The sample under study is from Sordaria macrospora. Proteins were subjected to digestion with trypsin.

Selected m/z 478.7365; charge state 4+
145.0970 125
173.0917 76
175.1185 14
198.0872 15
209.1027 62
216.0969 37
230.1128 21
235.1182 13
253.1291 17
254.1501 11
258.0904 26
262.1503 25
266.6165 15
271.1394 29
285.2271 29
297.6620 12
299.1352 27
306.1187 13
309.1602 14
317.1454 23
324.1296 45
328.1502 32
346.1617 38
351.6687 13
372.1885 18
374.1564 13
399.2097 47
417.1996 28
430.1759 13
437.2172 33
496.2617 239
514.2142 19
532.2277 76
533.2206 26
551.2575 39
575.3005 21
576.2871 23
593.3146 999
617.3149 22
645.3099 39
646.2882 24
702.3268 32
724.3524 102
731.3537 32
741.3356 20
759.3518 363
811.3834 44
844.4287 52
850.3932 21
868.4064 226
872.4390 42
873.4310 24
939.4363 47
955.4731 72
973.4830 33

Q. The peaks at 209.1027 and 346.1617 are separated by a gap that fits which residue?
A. The gap comes to 137.0590. The residue that fits is histidine (H), residue mass 137.0589.

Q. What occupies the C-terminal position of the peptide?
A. R = arginine.

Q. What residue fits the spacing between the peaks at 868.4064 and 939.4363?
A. The gap is 71.0299, which matches alanine (A), residue mass 71.0371.

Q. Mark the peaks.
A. y1 (175.1185), y2 (262.1503), y3 (399.2097), y4 (496.2617), y5 (593.3146), y6 (724.3524), y7 (811.3834), y8 (868.4064), y9 (939.4363), b2 (209.1027), b3 (346.1617), b4 (417.1996), b5 (532.2277), b5(2+) (266.6165), b6 (645.3099), b7 (702.3268), b7(2+) (351.6687), b8 (759.3518), b9 (872.4390), b10 (973.4830), y5-H2O (575.3005), y5-NH3 (576.2871), y8-H2O (850.3932), b3-H2O (328.1502), b5-H2O (514.2142), b8-H2O (741.3356), b10-H2O (955.4731), a6 (617.3149), a8 (731.3537), int(TA-CO) (145.0970), int(TA) (173.0917), int(AGS-H2O) (198.0872), int(AGS) (216.0969), int(TAG) (230.1128), int(PH) (235.1182), int(TAGS) (317.1454), int(HAD) (324.1296)

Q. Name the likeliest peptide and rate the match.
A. AHHADIGGITAGSMPPHSR
Conf.: 98%
Runners-up: -

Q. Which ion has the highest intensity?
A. The ion y5 accounts for m/z 593.3146: the last 5 residues (PPHSR), charge 1+.